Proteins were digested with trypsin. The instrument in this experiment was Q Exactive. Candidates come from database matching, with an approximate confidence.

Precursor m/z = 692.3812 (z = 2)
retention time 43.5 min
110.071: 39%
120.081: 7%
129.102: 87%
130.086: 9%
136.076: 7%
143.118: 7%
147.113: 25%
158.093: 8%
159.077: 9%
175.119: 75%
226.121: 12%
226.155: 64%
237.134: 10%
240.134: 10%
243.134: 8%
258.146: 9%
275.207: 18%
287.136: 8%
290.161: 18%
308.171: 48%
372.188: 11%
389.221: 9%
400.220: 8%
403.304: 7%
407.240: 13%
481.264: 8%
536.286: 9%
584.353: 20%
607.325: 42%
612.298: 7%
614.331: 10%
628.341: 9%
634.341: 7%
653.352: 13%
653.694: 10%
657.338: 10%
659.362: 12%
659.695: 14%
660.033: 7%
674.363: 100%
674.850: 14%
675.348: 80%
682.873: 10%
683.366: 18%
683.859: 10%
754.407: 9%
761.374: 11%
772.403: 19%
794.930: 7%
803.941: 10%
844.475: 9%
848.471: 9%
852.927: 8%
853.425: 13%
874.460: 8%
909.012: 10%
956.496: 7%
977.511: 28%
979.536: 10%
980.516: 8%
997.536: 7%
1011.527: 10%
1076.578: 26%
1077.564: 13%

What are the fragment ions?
{"147.113": "y1", "275.207": "y2", "634.341": "y5", "848.471": "y7", "977.511": "y8", "1076.578": "y9", "607.325": "y10++", "308.171": "b3", "407.240": "b4", "536.286": "b5", "980.516": "b9", "129.102": "y1-H2O", "130.086": "y1-NH3", "290.161": "b3-H2O", "143.118": "a2", "683.366": "precursor-H2O++", "683.859": "precursor-NH3++", "110.071": "imm. H"}

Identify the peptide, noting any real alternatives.
GIHVETLETEKK
Probability: 99%

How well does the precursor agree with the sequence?
The expected m/z is 692.3775, making the error +5.3 ppm.

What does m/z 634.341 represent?
The ion at m/z 634.341 is y5, corresponding to the last 5 residues (ETEKK), charge 1+.